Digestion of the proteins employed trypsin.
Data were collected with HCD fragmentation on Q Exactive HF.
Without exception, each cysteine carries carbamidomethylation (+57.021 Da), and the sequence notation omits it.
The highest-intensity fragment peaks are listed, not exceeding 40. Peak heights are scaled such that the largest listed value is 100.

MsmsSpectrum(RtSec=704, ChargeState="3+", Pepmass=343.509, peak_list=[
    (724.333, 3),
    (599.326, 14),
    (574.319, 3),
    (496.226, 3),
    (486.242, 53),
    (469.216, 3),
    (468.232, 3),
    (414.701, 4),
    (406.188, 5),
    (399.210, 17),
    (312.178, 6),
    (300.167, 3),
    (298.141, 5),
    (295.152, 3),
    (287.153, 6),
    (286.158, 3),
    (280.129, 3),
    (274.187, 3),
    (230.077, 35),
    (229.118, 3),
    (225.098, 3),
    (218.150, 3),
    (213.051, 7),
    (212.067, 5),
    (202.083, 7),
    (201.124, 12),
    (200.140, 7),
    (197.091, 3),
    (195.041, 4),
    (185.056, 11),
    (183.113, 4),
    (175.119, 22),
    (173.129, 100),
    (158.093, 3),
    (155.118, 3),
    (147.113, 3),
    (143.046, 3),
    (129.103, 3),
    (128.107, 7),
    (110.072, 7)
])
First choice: SLDNISSHR - very high, 99%
PTMs: none; Formula: C41H69N15O16; Calculated mass: 1027.5047 Da; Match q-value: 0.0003; Order taken from the database: S1-L2, D3-N4
Fragment matches: y1 +R = 175.119, y2 +H = 312.178, y3 +S = 399.210, y4 +S = 486.242, y5 +I = 599.326, y5++ = 300.167, y7++ +DN = 414.701, b2 +SL = 201.124, y1-NH3 = 158.093, y2-NH3 = 295.152, y4-H2O = 468.232, y4-NH3 = 469.216, y7-NH3++ = 406.188, b2-H2O = 183.113, b3-H2O = 298.141, a2 = 173.129, internal DN-CO = 202.083, internal SH = 225.098, internal LD = 229.118, internal DN = 230.077, immonium H = 110.072